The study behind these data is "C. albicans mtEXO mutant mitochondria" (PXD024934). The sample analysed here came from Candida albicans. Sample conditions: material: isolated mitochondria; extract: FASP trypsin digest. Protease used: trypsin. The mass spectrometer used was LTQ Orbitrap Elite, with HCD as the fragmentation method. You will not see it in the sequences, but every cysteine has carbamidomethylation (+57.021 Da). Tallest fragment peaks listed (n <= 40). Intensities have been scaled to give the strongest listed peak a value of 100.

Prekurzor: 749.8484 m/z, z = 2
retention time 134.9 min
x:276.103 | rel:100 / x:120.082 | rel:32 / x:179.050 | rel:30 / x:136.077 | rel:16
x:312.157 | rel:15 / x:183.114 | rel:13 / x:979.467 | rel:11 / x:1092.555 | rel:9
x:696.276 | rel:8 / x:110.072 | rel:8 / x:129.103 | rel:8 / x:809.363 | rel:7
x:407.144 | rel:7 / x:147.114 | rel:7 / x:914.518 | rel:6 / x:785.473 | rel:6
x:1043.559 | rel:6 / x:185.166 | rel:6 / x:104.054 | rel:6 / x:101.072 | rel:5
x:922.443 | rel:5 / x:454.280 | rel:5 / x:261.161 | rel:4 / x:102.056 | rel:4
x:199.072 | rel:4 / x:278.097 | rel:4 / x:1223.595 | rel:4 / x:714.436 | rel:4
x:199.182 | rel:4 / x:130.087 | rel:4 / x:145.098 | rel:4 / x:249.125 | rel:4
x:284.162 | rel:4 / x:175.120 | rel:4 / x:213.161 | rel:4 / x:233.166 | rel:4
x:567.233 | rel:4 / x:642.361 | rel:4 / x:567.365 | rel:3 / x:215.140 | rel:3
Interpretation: GEGHWEILGIMPC [confident, 99%]
Formula: C66H99N17O19S2; Calculated monoisotopic mass: 1497.6745 Da; Matched intensity: 52%; Backbone bonds with an ion: 8 of 12; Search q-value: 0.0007; Precursor neutral mass: 1497.682 Da
Explained peaks:
102.06,Imm-E
104.05,Imm-M
110.07,Imm-H
179.05,y1
276.10,y2
407.14,y3
567.23,b5
696.28,b6
809.36,b7
922.44,b8
979.47,b9
1092.56,b10
1223.60,b11